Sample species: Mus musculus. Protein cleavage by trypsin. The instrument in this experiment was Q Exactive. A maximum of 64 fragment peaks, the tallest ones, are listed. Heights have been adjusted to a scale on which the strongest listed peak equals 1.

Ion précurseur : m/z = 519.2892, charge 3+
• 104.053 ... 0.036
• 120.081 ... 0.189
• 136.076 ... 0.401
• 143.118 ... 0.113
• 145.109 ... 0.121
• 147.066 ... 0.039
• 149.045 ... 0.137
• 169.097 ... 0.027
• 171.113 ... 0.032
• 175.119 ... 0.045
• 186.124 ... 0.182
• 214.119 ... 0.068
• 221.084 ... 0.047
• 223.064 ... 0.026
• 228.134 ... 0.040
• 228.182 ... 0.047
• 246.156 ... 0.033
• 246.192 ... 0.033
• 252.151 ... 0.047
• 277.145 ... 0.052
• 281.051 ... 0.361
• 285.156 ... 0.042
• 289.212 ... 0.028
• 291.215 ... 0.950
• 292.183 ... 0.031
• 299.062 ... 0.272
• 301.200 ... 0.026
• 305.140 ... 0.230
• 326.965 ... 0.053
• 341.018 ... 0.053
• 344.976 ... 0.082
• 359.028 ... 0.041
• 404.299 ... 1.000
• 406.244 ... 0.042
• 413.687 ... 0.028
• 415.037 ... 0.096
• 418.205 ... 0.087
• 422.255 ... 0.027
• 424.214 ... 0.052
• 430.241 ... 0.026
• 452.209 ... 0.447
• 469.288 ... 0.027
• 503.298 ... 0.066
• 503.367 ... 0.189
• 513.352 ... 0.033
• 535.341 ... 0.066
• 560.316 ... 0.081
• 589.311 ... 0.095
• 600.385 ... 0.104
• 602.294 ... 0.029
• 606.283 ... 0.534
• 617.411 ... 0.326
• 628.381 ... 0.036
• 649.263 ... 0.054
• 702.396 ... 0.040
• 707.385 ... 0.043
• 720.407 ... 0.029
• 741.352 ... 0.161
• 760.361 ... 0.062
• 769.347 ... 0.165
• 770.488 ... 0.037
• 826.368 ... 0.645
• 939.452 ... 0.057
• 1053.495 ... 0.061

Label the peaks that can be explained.
y2 = 404.299, y1 = 291.215, b6 = 826.368, b4 = 606.283, b2 = 452.209, Imm-Y = 136.076, y4 = 617.411, b1 = 305.140, y3 = 503.367, Imm-F = 120.081, internal NV-CO = 186.124, b5 = 769.347, a5 = 741.352, intact tag = 145.109, internal GI-CO = 143.118, y4-NH3 = 600.385, internal NV = 214.119, b8 = 1053.495, b7 = 939.452, a1 = 277.145, a2 = 424.214, internal GIN = 285.156, internal IN = 228.134, y6-NH3 = 770.488, internal GI = 171.113, internal PGYGIN = 602.294

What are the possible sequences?
[iTRAQ4plex]-C[Carbamidomethyl]FPGYGINVLK[iTRAQ4plex]
Assignment confidence: almost certain, 99%
Other candidates: none